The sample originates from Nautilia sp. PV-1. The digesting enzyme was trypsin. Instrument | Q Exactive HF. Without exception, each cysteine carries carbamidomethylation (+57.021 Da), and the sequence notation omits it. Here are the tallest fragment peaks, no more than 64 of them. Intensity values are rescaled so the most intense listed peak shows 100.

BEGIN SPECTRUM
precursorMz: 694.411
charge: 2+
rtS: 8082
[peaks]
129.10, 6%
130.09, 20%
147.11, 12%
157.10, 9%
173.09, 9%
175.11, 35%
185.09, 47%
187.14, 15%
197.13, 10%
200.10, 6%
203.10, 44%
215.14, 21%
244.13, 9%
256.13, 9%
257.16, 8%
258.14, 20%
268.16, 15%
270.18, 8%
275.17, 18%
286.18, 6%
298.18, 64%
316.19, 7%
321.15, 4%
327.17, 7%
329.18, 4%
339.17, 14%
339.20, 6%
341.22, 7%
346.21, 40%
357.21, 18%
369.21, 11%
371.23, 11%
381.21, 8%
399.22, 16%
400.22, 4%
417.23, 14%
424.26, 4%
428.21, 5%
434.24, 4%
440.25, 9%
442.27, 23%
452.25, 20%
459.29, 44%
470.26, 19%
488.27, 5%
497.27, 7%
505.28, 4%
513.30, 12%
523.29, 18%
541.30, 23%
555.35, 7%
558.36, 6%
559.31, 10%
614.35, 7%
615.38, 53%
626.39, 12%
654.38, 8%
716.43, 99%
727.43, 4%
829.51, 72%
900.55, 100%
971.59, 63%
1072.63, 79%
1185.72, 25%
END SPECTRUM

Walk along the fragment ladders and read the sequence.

The precursor at m/z 694.411 with charge 2+ has a neutral mass of 1386.807 Da.

y series, read from the C-terminus, beginning at water plus a proton (19.018):
y1 147.11: +128.09 = K
y2 275.17: +128.06 = Q
y3 346.21: +71.04 = A
y4 459.29: +113.08 = L/I
y5 558.36: +99.07 = V
y6 615.38: +57.02 = G
y7 716.43: +101.05 = T
y8 829.51: +113.08 = L/I
y9 900.55: +71.04 = A
y10 971.59: +71.04 = A
y11 1072.63: +101.04 = T
y12 1185.72: +113.09 = L/I
Subtract the last y ion from the whole peptide (MH+): 202.09 = tentatively A + M, or T + T, order unknown

Reading the b ions from the N-terminus, with a proton (1.007) as the start:
b2 203.10: +202.09 = tentatively A + M, or T + T, order unknown
b3 316.19: +113.09 = L/I
b4 417.23: +101.04 = T
b5 488.27: +71.04 = A
b6 559.31: +71.04 = A

From these steps alone: [202.09 Da]LTAALTGVLAQK. L is written for L/I.

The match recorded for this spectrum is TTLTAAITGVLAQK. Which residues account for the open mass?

The gap of 202.09 is TT, calculated 202.095.
Peptide mass: 1386.808 Da (calculated).

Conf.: confident
Peak assignments: 129.10 = y(1)-H2O, 130.09 = y(1)-NH3, 147.11 = y(1), 157.10 = internal GV, 173.09 = internal TA, 175.11 = a(2), 185.09 = b(2)-H2O, 187.14 = internal TL-CO, 197.13 = internal TL-H2O, 200.10 = internal AQ, 203.10 = b(2), 215.14 = internal TL, 244.13 = internal TAA, 257.16 = y(2)-H2O, 258.14 = y(2)-NH3, 268.16 = internal LTA-H2O, 270.18 = internal GVL, 275.17 = y(2), 286.18 = internal LTA, 298.18 = b(3)-H2O, 316.19 = b(3), 329.18 = y(3)-NH3, 341.22 = internal GVLA, 346.21 = y(3), 357.21 = internal LTAA, 371.23 = internal ITGV, 399.22 = b(4)-H2O, 417.23 = b(4), 442.27 = y(4)-NH3, 459.29 = y(4), 470.26 = b(5)-H2O, 488.27 = b(5), 541.30 = b(6)-H2O, 558.36 = y(5), 559.31 = b(6), 615.38 = y(6), 654.38 = b(7)-H2O, 716.43 = y(7), 829.51 = y(8), 900.55 = y(9), 971.59 = y(10), 1072.63 = y(11), 1185.72 = y(12)